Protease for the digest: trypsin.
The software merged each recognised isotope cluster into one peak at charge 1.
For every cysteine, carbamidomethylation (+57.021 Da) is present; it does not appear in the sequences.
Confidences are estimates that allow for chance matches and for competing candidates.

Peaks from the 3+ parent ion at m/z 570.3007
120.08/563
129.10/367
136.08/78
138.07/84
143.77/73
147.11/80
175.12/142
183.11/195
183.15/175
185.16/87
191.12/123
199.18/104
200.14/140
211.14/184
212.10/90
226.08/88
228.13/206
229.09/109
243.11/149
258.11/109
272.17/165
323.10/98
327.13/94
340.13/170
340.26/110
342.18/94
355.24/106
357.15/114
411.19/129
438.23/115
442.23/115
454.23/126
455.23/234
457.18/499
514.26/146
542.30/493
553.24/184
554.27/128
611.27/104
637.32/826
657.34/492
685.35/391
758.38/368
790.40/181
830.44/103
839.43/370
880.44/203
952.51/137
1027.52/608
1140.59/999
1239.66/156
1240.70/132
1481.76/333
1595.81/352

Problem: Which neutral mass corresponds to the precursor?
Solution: First m/z − 1.00728, then × 3: 1707.880 Da.

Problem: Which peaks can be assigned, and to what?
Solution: imm. F = 120.08 | y1-H2O = 129.10 | imm. Y = 136.08 | y1 = 147.11 | a2 = 200.14 | b2 = 228.13 | b3 = 342.18 | int(NNQ) = 357.15 | int(DKPT) = 442.23 | y8++ = 514.26 | y5 = 637.32 | y7 = 880.44 | y8 = 1027.52 | y9 = 1140.59 | y10 = 1239.66 | y12 = 1481.76 | y13 = 1595.81

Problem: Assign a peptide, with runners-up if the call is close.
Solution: LNNQVLFDKPTYEK, firm, 99%

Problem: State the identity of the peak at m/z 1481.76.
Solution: mz=1481.76; ion=y12; description=the last 12 residues (NQVLFDKPTYEK), charge 1+

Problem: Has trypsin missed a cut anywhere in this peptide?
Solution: Missed cleavages: none.